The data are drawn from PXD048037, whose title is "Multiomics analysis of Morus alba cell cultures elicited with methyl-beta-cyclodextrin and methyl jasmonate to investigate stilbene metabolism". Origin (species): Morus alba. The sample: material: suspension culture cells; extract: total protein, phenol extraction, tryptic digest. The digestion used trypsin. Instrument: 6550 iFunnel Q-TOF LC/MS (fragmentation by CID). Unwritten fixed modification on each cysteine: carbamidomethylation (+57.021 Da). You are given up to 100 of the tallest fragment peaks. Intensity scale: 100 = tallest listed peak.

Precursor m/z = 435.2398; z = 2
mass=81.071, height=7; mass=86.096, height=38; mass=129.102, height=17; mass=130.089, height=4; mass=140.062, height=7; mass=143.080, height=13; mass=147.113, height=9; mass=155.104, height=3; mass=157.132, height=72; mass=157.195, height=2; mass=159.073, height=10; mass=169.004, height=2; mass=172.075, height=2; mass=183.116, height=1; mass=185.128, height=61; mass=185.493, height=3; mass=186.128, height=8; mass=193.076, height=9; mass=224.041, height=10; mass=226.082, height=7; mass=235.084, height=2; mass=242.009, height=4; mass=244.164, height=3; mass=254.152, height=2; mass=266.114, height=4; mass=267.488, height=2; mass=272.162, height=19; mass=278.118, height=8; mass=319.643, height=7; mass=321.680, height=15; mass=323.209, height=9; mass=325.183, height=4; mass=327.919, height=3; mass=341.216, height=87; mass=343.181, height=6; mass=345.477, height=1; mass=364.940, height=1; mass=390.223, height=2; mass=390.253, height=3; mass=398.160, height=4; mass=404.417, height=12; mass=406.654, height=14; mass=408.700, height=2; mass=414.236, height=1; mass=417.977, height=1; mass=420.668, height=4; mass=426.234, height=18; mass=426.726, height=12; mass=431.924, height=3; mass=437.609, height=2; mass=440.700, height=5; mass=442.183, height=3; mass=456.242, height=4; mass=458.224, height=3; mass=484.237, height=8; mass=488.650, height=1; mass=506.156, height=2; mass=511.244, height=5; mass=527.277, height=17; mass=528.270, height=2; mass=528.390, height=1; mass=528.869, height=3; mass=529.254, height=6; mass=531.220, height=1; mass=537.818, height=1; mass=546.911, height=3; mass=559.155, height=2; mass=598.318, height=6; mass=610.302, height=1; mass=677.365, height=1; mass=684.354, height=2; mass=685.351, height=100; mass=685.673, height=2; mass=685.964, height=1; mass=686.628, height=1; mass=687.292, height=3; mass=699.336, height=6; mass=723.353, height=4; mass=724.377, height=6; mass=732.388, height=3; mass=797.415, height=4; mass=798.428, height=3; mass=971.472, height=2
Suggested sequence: ALSAADPPK [99%]
Mods: none
Calculated monoisotopic mass: 868.4654 Da
Error: -0.4 ppm
Peptide ends: one end was not made by the enzyme
Order not fixed by the main ion series: none
Peak labels: 86.096 immonium L/I | 129.102 y1-H2O+ | 143.080 int(AA) | 147.113 y1+ | 157.132 a2+ | 185.128 b2+ | 244.164 y2+ | 254.152 b3-H2O+ | 272.162 b3+ | 325.183 b4-H2O+ | 341.216 y3+ | 343.181 y7++ | 414.236 b5+ | 426.234 p-H2O++ | 426.726 p-NH3++ | 456.242 y4+ | 511.244 b6-H2O+ | 527.277 y5+ | 529.254 b6+ | 598.318 y6+ | 685.351 y7+ | 723.353 b8+ | 798.428 y8+